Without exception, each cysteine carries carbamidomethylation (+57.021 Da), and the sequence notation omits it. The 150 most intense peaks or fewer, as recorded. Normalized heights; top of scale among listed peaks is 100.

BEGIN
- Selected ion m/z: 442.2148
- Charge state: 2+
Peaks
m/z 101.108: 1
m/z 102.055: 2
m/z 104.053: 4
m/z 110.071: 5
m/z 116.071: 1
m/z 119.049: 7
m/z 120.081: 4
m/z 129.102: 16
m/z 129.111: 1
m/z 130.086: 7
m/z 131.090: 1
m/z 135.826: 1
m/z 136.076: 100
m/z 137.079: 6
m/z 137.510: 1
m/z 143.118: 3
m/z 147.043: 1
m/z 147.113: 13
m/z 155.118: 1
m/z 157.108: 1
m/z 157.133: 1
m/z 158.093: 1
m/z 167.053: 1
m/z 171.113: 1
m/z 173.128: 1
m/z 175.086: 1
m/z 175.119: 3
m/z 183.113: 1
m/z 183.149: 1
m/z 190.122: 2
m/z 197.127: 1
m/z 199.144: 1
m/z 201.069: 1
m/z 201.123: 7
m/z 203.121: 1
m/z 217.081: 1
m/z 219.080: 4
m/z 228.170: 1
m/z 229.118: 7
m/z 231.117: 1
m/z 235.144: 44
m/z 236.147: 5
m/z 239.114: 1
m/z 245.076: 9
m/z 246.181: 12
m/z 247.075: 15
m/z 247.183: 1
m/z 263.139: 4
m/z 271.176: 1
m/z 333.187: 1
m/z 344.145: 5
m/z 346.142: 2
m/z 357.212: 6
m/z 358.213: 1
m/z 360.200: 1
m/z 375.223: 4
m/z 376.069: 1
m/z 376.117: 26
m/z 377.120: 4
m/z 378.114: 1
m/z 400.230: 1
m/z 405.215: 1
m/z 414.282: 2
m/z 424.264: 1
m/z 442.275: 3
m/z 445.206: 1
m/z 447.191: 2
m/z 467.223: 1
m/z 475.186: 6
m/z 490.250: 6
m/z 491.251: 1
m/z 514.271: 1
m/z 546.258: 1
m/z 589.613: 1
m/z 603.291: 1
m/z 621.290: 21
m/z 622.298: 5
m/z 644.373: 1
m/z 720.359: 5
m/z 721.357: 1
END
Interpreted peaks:
y1+ 147.113
y2+ 246.181
y3+ 375.223
y4+ 490.250
y5+ 621.290
y6+ 720.359
b2+ 263.139
y1-H2O+ 129.102
y1-NH3+ 130.086
y2-H2O+ 228.170
y3-H2O+ 357.212
a2+ 235.144
internal EV-CO 201.123
internal VM-CO 203.121
internal DE-CO 217.081
internal MD-CO 219.080
internal EV 229.118
internal VM 231.117
internal DE 245.076
internal MD 247.075
internal DEV 344.145
internal VMD 346.142
internal MDE 376.117
internal VMDE 475.186
imm(K) 101.108
imm(E) 102.055
imm(M) 104.053
imm(Y) 136.076
y1-NH3+ iso1 131.090
imm(Y) iso1 137.079
a2+ iso1 236.147
y2+ iso1 247.183
y3-H2O+ iso1 358.213
internal MDE iso1 377.120
y4+ iso1 491.251
y5+ iso1 622.298
y6+ iso1 721.357
Suggested sequence: YVMDEVK
Conf.: high
Elemental formula: C39H62N8O13S | Matched intensity: 86% | Backbone bonds with an ion: 6 of 6 | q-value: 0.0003 | Protein match: ATP-dependent RNA helicase dbp2 (drh-1, Q7SBC6) | Protein positions: 142-148 | Species: Neurospora crassa | Neutral mass: 882.415 Da | Order not fixed by the main ion series: none

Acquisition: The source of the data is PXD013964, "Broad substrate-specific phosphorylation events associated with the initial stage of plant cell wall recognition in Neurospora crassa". The sample comes from Neurospora crassa. Conditions of this sample: strain: FGSC 2489; genotype: wild type; medium: Vogel's salts, pre-grown on 2% sucrose; treatment: glucomannodextrins; dose: 2 mM; time: 2 minute. Enzyme: trypsin. The experiment used Q Exactive as its mass spectrometer.